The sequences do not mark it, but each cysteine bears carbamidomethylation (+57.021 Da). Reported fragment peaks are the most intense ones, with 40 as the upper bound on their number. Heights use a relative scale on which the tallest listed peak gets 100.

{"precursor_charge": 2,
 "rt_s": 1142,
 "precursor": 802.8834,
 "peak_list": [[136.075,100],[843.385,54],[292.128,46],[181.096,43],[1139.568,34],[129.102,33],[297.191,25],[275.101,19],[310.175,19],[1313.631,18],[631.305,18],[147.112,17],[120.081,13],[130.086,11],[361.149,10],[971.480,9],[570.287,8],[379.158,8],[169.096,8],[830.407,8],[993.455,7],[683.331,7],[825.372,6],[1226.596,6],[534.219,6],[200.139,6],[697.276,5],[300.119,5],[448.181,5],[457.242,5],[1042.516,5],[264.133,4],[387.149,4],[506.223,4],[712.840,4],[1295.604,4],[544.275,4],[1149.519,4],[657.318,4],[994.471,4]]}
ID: YQSSPAKPDSSFYK
Reliability: 99%
PTMs: none; Calculated mass: 1603.7518 Da; Precursor error: +0.3 ppm; Backbone bonds with an ion: 11 of 13; Taxon: Homo sapiens; Neutral mass: 1603.752 Da
Interpreted peaks:
m/z 147.112: y1
m/z 310.175: y2
m/z 457.242: y3
m/z 544.275: y4
m/z 631.305: y5
m/z 843.385: y7
m/z 971.480: y8
m/z 1042.516: y9
m/z 1139.568: y10
m/z 570.287: y10^2
m/z 1226.596: y11
m/z 1313.631: y12
m/z 657.318: y12^2
m/z 292.128: b2
m/z 379.158: b3
m/z 129.102: y1-H2O
m/z 130.086: y1-NH3
m/z 825.372: y7-H2O
m/z 712.840: y13-NH3^2
m/z 275.101: b2-NH3
m/z 361.149: b3-H2O
m/z 448.181: b4-H2O
m/z 264.133: a2
m/z 169.096: PA internal
m/z 200.139: AK internal
m/z 297.191: PAK internal
m/z 300.119: PDS internal
m/z 387.149: PDSS internal
m/z 534.219: PDSSF internal
m/z 697.276: PDSSFY internal
m/z 120.081: imm. F
m/z 136.075: imm. Y

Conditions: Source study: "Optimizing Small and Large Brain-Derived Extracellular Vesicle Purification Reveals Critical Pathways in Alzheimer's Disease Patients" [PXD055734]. This sample is of Homo sapiens origin. The sample: material: brain-derived extracellular vesicles (prefrontal cortex, post-mortem); clinical group: Alzheimer's disease; extract: enriched-large extracellular vesicles; brain dissociation enzyme: collagenase. Proteins were cut into peptides with trypsin. These are HCD spectra acquired on Q Exactive.